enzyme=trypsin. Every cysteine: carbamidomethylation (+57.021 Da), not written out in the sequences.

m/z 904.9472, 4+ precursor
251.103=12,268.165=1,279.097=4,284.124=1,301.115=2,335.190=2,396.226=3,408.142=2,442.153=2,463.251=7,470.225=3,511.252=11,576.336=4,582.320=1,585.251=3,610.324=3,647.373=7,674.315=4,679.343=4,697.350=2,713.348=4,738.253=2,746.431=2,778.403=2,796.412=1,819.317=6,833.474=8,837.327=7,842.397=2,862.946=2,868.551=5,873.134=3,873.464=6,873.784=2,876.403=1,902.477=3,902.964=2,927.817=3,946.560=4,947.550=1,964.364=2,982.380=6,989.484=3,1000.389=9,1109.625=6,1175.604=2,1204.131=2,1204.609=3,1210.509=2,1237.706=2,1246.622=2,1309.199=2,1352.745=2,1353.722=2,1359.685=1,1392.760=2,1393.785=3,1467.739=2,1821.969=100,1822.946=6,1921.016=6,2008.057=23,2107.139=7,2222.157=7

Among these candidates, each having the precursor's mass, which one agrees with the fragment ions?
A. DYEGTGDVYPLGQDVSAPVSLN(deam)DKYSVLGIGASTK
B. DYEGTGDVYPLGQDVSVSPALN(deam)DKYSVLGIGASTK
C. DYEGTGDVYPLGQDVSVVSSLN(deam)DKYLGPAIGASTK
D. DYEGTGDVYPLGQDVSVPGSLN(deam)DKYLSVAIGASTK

Result: D, DYEGTGDVYPLGQDVSVPGSLN(deam)DKYLSVAIGASTK. Matched b and y fragment ions: 18 for A, 19 for B, 19 for C and 26 for D.

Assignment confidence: probable, 90%
What each peak is:
251.10 a(2)
268.17 int PLG
279.10 b(2)
301.12 int GQD
335.19 y(3)
396.23 int PLGQ
408.14 b(3)
463.25 y(5)
470.23 int PGSLN(deam)
511.25 int PLGQD
576.34 y(6)
585.25 int PGSLN(deam)D
610.32 int PLGQDV
647.37 y(7)
738.25 b(7)
746.43 y(8)
819.32 b(8)-H2O
833.47 y(9)
837.33 b(8)
862.95 y(17)++
873.13 y(26)+++
873.46 y(26)+++ 13C
902.48 y(18)-H2O++
902.96 y(18)-NH3++
946.56 y(10)
982.38 b(9)-H2O
1000.39 b(9)
1109.63 y(11)
1175.60 y(23)++
1204.13 y(24)++
1210.51 b(11)
1237.71 y(12)
1309.20 y(26)++
1352.75 y(13)
1821.97 y(18)
1921.02 y(19)
2008.06 y(20)
2107.14 y(21)
2222.16 y(22)